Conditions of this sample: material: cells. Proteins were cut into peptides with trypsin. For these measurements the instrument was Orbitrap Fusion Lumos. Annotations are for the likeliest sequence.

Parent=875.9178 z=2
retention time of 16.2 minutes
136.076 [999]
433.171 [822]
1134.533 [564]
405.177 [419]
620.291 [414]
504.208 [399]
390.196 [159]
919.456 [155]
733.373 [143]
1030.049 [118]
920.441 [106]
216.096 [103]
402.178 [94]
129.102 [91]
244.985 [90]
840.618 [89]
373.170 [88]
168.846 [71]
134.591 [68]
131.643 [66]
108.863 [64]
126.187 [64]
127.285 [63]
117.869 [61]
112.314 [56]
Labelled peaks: y3 +NEK 390.20, y5 +TE 620.29, y6 +I 733.37, y7 +W 919.46, y9 +SQ 1134.53, b4 433.17, b5 +A 504.21, y1-H2O 129.10, y3-NH3 373.17, a4 405.18, int. SQ 216.10, int. SQW 402.18, immonium Y 136.08
Possible sequences: {"[Gln->pyro-Glu]-QSAYALSQWITENEK": 0.99}
Theoretical neutral mass: 1749.8210 Da
Mass error: +0.0 ppm
Explained intensity: 83%
Backbone bonds with an ion: 7 of 14
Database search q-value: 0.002
Neutral mass: 1749.821 Da
Stretches of unproven order: Q1-Y4, S7-Q8, T11-E12, N13-K15